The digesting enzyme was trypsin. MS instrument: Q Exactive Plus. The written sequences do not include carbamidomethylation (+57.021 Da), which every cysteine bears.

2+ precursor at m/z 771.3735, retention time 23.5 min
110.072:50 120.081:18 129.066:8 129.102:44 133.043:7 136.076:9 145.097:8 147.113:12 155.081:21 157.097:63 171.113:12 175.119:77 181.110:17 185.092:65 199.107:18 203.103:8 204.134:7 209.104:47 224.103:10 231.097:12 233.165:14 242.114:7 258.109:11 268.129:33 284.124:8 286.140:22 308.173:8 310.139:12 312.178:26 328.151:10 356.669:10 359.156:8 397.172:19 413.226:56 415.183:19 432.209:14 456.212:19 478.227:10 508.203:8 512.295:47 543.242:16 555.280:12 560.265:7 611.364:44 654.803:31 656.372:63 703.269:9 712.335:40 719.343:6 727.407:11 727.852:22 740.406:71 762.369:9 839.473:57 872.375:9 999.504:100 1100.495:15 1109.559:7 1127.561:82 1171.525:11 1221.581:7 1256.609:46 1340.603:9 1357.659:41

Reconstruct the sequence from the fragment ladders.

For the precursor at m/z 771.3735 in charge state 2+, the neutral mass is 1540.732 Da.

y series from the C-terminal end, starting value H2O + H+ (19.018):
y1 175.119: +156.101 = R
y2 312.178: +137.059 = H
y3 413.226: +101.048 = T
y4 512.295: +99.069 = V
y5 611.364: +99.069 = V
y6 740.406: +129.042 = E
y7 839.473: +99.067 = V
y8 999.504: +160.031 = C(+57.02)
y9 1127.561: +128.057 = Q
y10 1256.609: +129.048 = E
y11 1357.659: +101.050 = T
Delta (MH+ - last y): 184.08 = maybe P + S; order not shown

b ladder (N-terminus first), start = proton (1.007):
b2 185.092: +184.085 = maybe P + S; order not shown
b3 286.140: +101.048 = T
b4 415.183: +129.043 = E
b5 543.242: +128.059 = Q
b6 703.269: +160.027 = C(+57.02)

What the steps support is [gap 184.085]TEQCVEVVTHR; they leave the rest open.

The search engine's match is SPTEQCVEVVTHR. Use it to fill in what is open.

SP weighs 184.085, for the gap of 184.085.
Whole peptide: calculated 1540.730 Da, measured 1540.732.

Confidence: near certain
Assignments: 999.504: y8; 1127.561: y9; 175.119: y1; 740.406: y6; 185.092: b2; 157.097: a2; 839.473: y7; 413.226: y3; 110.072: imm. H; 512.295: y4; 1256.609: y10; 611.364: y5; 1357.659: y11; 268.129: b3-18; 312.178: y2; 727.852: y12(2+); 286.140: b3; 397.172: b4-18; 415.183: b4; 456.212: int(PTEQ); 199.107: int(PT); 543.242: b5; 555.280: y9-18(2+); 231.097: int(TE); 310.139: int(PTE-18); 171.113: int(PT-28); 258.109: int(EQ); 328.151: int(PTE); 762.369: parent-18(2+); 703.269: b6; 203.103: int(TE-28); 359.156: int(TEQ); 1109.559: y9-18; 133.043: imm. C(cam); 719.343: y12-17(2+)